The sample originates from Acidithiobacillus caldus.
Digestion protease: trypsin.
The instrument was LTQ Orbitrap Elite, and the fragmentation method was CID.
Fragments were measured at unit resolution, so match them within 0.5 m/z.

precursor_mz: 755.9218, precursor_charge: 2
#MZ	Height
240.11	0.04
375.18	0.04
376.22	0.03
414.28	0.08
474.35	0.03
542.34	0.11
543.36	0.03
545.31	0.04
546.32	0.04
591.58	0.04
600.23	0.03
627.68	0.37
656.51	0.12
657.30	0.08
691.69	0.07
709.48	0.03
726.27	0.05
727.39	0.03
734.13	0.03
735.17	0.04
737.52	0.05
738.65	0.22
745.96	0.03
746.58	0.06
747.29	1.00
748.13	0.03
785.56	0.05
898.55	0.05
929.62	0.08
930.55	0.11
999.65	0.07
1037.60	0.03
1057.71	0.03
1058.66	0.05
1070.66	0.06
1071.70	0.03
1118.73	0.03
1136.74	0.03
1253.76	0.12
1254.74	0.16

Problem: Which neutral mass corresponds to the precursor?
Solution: Computed: 1509.829 Da. Method: (m/z − 1.00728) × 2.

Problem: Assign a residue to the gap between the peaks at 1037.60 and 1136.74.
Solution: The spacing comes out at 99.14. That corresponds to valine (V), residue mass 99.07.

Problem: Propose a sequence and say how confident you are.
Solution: EKPVQGEVVAVGNGK 0.99

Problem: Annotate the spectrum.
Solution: b2-H2O = 240.11, y4 = 375.18, y5 = 474.35, y6 = 545.31, y13(2+) = 627.68, y14(2+) = 691.69, prec-H2O(2+) = 747.29, y10 = 929.62, b10 = 1037.60, y11 = 1057.71, b11-H2O = 1118.73, b11 = 1136.74, y13 = 1253.76

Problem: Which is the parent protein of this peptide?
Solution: Co-chaperonin GroES (groES, A0A1E7YR33), residues 33 to 47.

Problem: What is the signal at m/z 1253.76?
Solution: You are looking at y13 at m/z 1253.76, which corresponds to the last 13 residues (PVQGEVVAVGNGK), charge 1+.

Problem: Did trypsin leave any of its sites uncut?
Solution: No, none.

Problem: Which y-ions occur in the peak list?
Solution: y4, y5, y6, y10, y11, y13 and y14.